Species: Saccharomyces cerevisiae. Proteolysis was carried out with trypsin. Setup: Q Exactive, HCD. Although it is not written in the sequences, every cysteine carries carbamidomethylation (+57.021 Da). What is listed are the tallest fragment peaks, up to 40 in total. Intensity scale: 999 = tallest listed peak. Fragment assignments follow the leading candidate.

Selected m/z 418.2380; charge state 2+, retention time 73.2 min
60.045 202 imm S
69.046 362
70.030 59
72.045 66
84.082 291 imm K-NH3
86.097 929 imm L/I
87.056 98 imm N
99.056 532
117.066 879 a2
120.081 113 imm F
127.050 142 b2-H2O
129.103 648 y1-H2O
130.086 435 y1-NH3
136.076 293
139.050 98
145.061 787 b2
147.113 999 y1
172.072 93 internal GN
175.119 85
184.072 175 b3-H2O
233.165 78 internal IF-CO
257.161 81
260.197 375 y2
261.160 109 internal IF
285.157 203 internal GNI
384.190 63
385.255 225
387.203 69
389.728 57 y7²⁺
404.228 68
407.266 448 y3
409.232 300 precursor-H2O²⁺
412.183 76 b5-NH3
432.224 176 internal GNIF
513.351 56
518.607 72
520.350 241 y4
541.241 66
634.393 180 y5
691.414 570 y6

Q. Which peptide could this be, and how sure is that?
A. GSGNIFIK (confidence 99%)

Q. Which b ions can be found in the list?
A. b2.

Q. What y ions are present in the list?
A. y1, y2, y3, y4, y5, y6 and y7.

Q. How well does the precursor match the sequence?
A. Taking 418.2373 as the calculated m/z, the error equals +1.8 ppm.